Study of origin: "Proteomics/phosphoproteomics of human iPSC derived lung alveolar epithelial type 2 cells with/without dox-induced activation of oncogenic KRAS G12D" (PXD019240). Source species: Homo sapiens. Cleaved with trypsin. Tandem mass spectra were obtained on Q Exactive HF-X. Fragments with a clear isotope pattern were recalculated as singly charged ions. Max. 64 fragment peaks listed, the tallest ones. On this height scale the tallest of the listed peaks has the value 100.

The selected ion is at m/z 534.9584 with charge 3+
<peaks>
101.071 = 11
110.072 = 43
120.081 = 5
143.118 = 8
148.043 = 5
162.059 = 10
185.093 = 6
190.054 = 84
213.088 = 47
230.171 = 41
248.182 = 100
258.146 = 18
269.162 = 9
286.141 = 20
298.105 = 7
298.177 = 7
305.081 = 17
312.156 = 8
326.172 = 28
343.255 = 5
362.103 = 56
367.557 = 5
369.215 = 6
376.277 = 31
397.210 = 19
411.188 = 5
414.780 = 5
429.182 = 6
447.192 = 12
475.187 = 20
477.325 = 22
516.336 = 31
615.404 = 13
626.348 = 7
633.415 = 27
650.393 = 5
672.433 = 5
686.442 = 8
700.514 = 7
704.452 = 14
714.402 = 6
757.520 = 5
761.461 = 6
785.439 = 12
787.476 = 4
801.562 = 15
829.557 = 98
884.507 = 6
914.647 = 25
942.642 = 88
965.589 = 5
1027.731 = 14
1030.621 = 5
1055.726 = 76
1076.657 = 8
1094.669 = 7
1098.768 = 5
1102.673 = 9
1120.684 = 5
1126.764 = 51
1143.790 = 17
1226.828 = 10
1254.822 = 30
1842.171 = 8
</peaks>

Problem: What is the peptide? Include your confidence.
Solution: [+42.0106]-M[+15.9949]DGIVPDIAVGTK[+229.1629]
Probability: 99%
Also possible: none in contention

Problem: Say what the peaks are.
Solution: b1 = 190.054; b3 = 362.103; intact tag = 230.171; y3-H2O = 516.336; y1 = 376.277; int. PDI = 326.172; y4 = 633.415; y2 = 477.325; b4 = 475.187; int. DGI = 286.141; int. PDIA = 397.210; int. VGT = 258.146; b2 = 305.081; y5 = 704.452; y4-H2O = 615.404; a4 = 447.192; a1 = 162.059; int. VPD = 312.156; y5-H2O = 686.442; b3-CH4SO = 298.105; b4-CH4SO = 411.188

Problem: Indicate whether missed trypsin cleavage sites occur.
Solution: No missed cleavages.

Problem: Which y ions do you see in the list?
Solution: y1, y2, y4 and y5.